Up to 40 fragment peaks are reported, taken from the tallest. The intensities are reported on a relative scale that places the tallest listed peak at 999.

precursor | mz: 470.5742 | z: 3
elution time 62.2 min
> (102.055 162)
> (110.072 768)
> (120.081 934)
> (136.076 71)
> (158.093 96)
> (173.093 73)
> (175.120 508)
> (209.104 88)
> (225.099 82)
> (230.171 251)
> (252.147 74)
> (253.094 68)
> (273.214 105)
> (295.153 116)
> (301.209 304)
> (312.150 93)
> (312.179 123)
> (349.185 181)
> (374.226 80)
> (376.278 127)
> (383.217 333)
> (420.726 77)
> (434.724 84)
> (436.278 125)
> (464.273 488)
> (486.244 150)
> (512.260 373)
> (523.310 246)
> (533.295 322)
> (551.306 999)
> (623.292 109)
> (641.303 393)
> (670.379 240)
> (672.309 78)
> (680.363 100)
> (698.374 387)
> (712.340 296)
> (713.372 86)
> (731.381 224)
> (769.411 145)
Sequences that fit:
  (+229.16)-AYSFAEEAHR (confident)
Elemental formula: C60[13C]4H93N16[15N]O19; Monoisotopic mass: 1408.6938 Da; Precursor error: +4.9 ppm; Intensity explained: 86%; Backbone bonds with an ion: 9 of 9; From protein: GTP diphosphokinase (Dhaf_3609, B8FQT9); Position in protein: 24-33; Protein's organism: Desulfitobacterium hafniense
Annotated peaks:
immonium E: 102.055
immonium H: 110.072
immonium F: 120.081
immonium Y: 136.076
y(1)-NH3: 158.093
y(1): 175.120
int. AH: 209.104
intact tag: 230.171
a(1): 273.214
y(2)-NH3: 295.153
b(1): 301.209
y(5)-H2O++: 312.150
y(2): 312.179
y(3): 383.217
a(2): 436.278
b(2): 464.273
y(4): 512.260
a(3): 523.310
b(3)-H2O: 533.295
b(3): 551.306
y(5)-H2O: 623.292
y(5): 641.303
a(4): 670.379
b(4)-H2O: 680.363
b(4): 698.374
y(6): 712.340
b(5): 769.411

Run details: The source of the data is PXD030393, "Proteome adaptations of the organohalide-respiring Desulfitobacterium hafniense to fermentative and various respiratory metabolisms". The sample was sourced from Desulfitobacterium hafniense DCB-2. Sample details: strain: DCB-2; material: cells; extract: OFF-Gel peptide fraction; fraction: 05. Enzyme: trypsin. Mass spectrometer Orbitrap Fusion Lumos, fragmentation HCD.